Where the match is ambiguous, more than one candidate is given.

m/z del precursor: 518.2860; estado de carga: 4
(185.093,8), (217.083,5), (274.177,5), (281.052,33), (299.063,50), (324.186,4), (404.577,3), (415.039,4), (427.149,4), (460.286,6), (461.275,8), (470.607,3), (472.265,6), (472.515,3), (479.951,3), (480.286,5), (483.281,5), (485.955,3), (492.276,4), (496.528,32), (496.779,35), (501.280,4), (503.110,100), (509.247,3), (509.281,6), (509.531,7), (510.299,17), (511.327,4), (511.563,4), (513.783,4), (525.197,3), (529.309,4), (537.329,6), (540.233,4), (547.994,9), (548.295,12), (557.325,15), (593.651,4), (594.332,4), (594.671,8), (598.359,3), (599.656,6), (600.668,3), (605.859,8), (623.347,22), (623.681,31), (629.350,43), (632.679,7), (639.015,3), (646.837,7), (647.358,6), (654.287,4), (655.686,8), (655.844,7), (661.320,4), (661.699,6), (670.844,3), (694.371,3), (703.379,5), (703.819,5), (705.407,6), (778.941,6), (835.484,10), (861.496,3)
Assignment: not identified
Observed mass: 2069.115 Da

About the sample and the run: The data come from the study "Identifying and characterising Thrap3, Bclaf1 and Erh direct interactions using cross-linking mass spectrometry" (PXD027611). The sample under study is from Mus musculus. Conditions of this sample: strain: mouse embryonic stem cells; material: nuclear extract; treatment: DSSO cross-linking; extract: anti-ARID1A immunoprecipitation, high-pH reversed-phase fractionated. The sample was digested using trypsin. How were the spectra acquired? On Orbitrap Fusion Lumos, using CID.